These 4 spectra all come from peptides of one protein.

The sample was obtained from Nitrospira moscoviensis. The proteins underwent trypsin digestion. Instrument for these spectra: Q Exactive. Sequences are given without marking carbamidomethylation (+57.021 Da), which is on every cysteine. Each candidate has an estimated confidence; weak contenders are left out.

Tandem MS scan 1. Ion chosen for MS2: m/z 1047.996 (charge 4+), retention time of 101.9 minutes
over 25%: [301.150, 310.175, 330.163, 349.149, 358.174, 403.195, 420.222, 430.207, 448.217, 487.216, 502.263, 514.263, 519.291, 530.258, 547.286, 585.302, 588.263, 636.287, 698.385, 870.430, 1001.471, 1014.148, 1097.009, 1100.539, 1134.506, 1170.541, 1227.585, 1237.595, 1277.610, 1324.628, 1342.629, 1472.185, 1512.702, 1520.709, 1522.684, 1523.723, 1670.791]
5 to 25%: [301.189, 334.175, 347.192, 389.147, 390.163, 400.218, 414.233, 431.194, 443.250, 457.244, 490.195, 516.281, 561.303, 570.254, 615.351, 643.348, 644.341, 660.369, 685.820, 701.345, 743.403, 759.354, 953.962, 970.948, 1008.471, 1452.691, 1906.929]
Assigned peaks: {"int. SNV": 301.150, "y2": 310.175, "int. TLD": 330.163, "b3": 334.175, "int. FSN": 349.149, "int. PPY": 358.174, "int. LDC": 389.147, "int. PYE": 390.163, "int. SNVI": 414.233, "a4": 420.222, "b4-H2O": 430.207, "b4-NH3": 431.194, "int. ITLD": 443.250, "b4": 448.217, "y3": 457.244, "int. PPYE": 487.216, "int. TLDC": 490.195, "y4": 514.263, "a5": 519.291, "b5-NH3": 530.258, "b5": 547.286, "y5": 585.302, "int. PPYET": 588.263, "b6-NH3": 643.348, "b6": 660.369, "y6": 698.385, "int. PPYETL": 701.345, "b7-H2O": 743.403, "y8": 870.430, "y17++": 953.962, "y9": 1001.471, "y27+++": 1014.148, "y20++": 1097.009, "y10": 1100.539, "y21++": 1170.541, "y11": 1237.595, "y23++": 1277.610, "y12": 1324.628, "y13": 1452.691, "y26++": 1472.185, "y27++": 1520.709, "y14": 1523.723, "y15": 1670.791, "y17": 1906.929}
Likeliest peptide: VFSNVITLDCPPYETLFGNDHVFAQSHVMGDIAGFYK - 99%

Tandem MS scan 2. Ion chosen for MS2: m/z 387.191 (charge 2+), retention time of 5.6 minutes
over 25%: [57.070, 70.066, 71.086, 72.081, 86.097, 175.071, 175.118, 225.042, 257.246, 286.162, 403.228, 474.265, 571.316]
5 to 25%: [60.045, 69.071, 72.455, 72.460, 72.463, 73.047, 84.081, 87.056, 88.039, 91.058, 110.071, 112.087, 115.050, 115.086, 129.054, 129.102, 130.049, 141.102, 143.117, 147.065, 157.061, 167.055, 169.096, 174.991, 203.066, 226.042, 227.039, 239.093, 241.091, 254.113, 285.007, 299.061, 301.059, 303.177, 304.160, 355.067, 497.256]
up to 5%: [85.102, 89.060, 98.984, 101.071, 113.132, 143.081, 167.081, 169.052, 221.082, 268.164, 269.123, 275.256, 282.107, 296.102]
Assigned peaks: {"immonium S": 60.045, "immonium P": 70.066, "immonium V": 72.081, "a1": 88.039, "immonium R-NH3": 112.087, "int. PA-CO": 141.102, "int. PA": 169.096, "a2": 175.071, "y1": 175.118, "b2": 203.066, "int. PAV": 268.164, "b3-H2O": 282.107, "y5++": 286.162, "y2": 304.160, "y3": 403.228, "y4": 474.265, "y5": 571.316}
Likeliest peptide: DSPAVER - 99%

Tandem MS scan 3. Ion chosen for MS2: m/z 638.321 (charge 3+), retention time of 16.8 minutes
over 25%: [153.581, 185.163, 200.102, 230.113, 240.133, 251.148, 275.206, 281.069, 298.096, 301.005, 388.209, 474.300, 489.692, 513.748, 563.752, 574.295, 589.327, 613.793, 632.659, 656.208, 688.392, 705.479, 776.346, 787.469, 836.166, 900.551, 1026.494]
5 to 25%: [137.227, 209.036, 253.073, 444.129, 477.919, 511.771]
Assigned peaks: {"int. AQ": 200.102, "int. TQ": 230.113, "y2": 275.206, "b2": 298.096, "y4": 474.300, "b10++": 563.752, "y5": 589.327, "precursor-NH3+++": 632.659, "b6": 656.208, "y6": 688.392, "y7": 787.469, "y8": 900.551}
Likeliest peptide: CHDGADKTQIVVDAQKK - 99%

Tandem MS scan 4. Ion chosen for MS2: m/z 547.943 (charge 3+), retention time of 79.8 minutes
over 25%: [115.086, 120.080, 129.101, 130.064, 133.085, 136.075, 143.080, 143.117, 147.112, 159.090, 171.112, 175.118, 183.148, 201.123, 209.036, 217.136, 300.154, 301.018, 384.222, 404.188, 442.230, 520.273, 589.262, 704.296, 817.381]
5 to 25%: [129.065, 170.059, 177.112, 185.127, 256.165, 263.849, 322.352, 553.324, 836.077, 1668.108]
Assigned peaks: {"a2": 115.086, "b2": 143.080, "y1": 175.118, "b3": 256.165, "int. ALD": 300.154, "int. ALQA": 384.222, "y4": 404.188, "b5": 442.230, "y6": 589.262, "y7": 704.296, "y8": 817.381}
Likeliest peptide: AALDALQAALDGQGGDR - 99%

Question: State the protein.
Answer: Uncharacterized protein (NITMOv2_3625, A0A0K2GHC7).

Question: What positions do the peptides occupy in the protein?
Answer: DSPAVER (40-46), AALDALQAALDGQGGDR (84-100), VFSNVITLDCPPYETLFGNDHVFAQSHVMGDIAGFYK (138-174), CHDGADKTQIVVDAQKK (210-226).

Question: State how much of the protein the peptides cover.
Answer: They account for 78 of the protein's 337 residues (23%).